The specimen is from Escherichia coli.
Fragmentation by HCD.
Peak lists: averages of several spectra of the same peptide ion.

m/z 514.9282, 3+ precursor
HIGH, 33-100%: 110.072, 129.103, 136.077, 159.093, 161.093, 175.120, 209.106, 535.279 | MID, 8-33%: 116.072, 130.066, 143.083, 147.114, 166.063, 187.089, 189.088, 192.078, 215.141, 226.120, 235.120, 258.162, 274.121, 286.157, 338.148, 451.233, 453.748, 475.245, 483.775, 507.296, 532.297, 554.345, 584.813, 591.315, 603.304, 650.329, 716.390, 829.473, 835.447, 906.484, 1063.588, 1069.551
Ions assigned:
147.114,y1
650.329,y6
835.447,y8
906.484,y9
453.748,y9^2
1069.551,y10
535.279,y10^2
584.813,y11^2
189.088,b2
129.103,y1-18
161.093,a2
136.077,imm Y
159.093,imm W
Top candidate: TSWVYAGKGNNFAK 0.99
PTMs: none
Molecular formula: C71H103N19O20
Theoretical neutral mass: 1541.7627 Da
Matched intensity: 43%
Backbone bonds with an ion: 7 of 13
Protein match: dTDP-4-dehydrorhamnose reductase (rfbD, P37760)
Stretches of unproven order: T1-S2, G7-K8, G9-A13